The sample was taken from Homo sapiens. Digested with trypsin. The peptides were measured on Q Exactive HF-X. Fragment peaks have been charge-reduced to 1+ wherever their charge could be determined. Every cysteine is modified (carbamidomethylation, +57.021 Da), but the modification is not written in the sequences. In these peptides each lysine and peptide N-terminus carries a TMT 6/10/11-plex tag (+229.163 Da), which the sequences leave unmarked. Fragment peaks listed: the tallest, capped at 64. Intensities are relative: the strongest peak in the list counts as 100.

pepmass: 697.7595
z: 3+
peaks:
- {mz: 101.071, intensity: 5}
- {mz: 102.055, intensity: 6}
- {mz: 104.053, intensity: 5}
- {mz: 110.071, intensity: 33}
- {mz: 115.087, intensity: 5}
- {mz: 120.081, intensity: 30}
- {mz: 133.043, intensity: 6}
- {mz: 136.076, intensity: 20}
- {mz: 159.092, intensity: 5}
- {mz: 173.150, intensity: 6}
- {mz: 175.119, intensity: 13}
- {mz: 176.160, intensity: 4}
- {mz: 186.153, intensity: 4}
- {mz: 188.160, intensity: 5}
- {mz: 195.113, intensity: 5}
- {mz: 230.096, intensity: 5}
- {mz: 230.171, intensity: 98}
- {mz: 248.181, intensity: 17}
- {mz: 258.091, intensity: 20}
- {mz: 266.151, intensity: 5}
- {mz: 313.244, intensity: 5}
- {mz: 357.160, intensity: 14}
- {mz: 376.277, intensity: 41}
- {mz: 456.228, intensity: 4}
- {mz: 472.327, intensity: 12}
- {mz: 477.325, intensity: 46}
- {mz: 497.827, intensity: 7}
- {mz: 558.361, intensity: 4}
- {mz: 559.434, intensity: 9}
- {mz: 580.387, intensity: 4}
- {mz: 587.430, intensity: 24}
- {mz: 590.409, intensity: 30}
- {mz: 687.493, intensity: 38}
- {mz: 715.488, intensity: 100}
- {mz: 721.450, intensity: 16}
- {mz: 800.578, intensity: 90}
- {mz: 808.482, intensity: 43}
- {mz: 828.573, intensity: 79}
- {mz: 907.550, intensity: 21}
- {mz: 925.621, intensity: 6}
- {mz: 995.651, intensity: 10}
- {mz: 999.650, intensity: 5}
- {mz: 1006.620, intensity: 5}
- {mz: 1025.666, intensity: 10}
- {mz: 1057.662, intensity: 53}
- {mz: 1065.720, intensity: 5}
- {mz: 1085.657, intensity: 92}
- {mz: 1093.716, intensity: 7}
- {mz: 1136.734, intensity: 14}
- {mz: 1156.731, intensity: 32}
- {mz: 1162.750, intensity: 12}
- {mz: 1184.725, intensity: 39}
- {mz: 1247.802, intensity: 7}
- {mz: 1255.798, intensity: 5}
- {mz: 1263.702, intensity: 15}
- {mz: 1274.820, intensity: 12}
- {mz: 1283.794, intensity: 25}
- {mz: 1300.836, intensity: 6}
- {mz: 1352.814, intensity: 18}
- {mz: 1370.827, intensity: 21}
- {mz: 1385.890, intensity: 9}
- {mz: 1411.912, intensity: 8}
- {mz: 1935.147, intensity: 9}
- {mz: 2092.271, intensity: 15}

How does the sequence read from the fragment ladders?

Given a precursor m/z of 697.7595 and a charge of 3+, the neutral mass equals 2090.257 Da.

Series: y; read from: C-terminus; start: water plus a proton (19.018):
y1 376.277: +357.259 = K(+229.16)
y2 477.325: +101.048 = T
y3 590.409: +113.084 = L/I
y4 721.450: +131.041 = M
y5 808.482: +87.032 = S
y6 907.550: +99.068 = V
y7 1006.620: +99.070 = V
y9 1263.702: +257.082 = possibly C(+57.02) + P, or E + Q (order not shown)
Intact peptide (MH+) less the final y ion: 827.56 = an unread stretch

b series, read from the N-terminus, starting from a proton (1.007):
b1 587.430: +586.423 = K(+229.16) with the terminal +229.16
b2 715.488: +128.058 = Q
b3 828.573: +113.085 = L/I
b4 925.621: +97.048 = P
b5 1085.657: +160.036 = C(+57.02)
b6 1184.725: +99.068 = V
b7 1283.794: +99.069 = V
b8 1370.827: +87.033 = S

With a calculated mass of 2090.256 Da, KQIPCVVSMLTK is the matched peptide. Caveat: nothing in these steps tells L from I.

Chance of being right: 99%
Fragment ions: 376.277: y1, 477.325: y2, 590.409: y3, 721.450: y4, 808.482: y5, 907.550: y6, 1006.620: y7, 1263.702: y9, 587.430: b1, 715.488: b2, 828.573: b3, 925.621: b4, 1085.657: b5, 1184.725: b6, 1283.794: b7, 1370.827: b8, 1352.814: b8-H2O, 559.434: a1, 687.493: a2, 800.578: a3, 1057.662: a5, 1156.731: a6, 1255.798: a7, 230.096: int PC-CO, 258.091: int PC, 357.160: int PCV, 456.228: int PCVV, 101.071: Q immonium, 104.053: M immonium, 133.043: C(cam) immonium, 230.171: cleaved tag